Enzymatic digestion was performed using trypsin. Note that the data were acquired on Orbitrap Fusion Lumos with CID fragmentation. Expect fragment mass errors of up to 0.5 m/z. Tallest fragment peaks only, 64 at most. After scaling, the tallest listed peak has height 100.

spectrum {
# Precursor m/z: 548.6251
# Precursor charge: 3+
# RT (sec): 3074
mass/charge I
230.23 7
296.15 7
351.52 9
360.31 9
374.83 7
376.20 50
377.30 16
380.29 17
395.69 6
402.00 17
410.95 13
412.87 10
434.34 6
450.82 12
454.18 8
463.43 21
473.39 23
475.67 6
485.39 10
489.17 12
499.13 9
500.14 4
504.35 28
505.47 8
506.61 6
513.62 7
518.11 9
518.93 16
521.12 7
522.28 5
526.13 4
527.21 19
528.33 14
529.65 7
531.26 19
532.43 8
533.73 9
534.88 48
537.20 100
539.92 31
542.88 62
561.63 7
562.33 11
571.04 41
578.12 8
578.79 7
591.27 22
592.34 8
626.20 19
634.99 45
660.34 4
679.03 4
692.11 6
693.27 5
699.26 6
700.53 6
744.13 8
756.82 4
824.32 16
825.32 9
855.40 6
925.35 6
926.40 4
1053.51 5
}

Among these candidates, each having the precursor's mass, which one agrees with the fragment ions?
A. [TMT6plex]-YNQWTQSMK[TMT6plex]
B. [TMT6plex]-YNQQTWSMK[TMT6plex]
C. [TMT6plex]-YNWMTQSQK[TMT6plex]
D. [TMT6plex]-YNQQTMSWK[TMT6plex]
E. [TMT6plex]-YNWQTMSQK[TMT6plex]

Select C ([TMT6plex]-YNWMTQSQK[TMT6plex]).

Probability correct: 99%
Fragment annotation: 542.88 = precursor-H2O³⁺ | 376.20 = y1 | 634.99 = b8²⁺ | 571.04 = b7²⁺ | 504.35 = y2 | 591.27 = y3 | 463.43 = b5²⁺ | 527.21 = b6²⁺ | 626.20 = y8²⁺ or b8-H2O²⁺ | 377.30 = y1+i | 824.32 = b4 | 410.95 = y5²⁺ | 489.17 = b2-H2O | 412.87 = b4²⁺ | 360.31 = y4²⁺ | 825.32 = b4+i | 454.18 = b5-H2O²⁺ | 592.34 = y3+i | 505.47 = y2+i | 296.15 = y3²⁺ | 925.35 = b5 | 1053.51 = b6 | 926.40 = b5+i